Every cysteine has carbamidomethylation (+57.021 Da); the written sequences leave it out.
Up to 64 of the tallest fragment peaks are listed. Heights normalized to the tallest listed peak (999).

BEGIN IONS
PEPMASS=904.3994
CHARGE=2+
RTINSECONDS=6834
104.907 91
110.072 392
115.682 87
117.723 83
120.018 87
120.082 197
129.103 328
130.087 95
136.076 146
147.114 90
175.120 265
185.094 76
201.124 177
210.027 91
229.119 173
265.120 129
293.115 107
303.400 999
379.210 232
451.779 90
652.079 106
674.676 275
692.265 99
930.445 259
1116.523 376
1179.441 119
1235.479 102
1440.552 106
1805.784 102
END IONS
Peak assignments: y1+ +R 175.120 | y3+ +GF 379.210 | y8+ 930.445 | y9+ +W 1116.523 | b2+ +YE 293.115 | b5+ +FDH 692.265 | b9+ 1179.441 | a2+ 265.120 | imm H 110.072 | imm F 120.082 | imm Y 136.076
Interpretation: YEFDHWDDAIHGFR
Assignment confidence: good
Also possible: none
Mods: none; Formula: C84H106N22O24; Calculated monoisotopic mass: 1806.7750 Da; Precursor mass error: +5.1 ppm; From protein: IP06473p (Dmel\CG14130, Q9VTP1); Precursor neutral mass: 1806.784 Da

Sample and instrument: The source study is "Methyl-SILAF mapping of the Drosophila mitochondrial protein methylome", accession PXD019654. organism=Drosophila melanogaster. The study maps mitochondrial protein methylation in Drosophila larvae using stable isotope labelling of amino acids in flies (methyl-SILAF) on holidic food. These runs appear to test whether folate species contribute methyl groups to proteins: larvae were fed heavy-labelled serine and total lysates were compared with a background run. For digestion, trypsin was used. Fragmentation: HCD.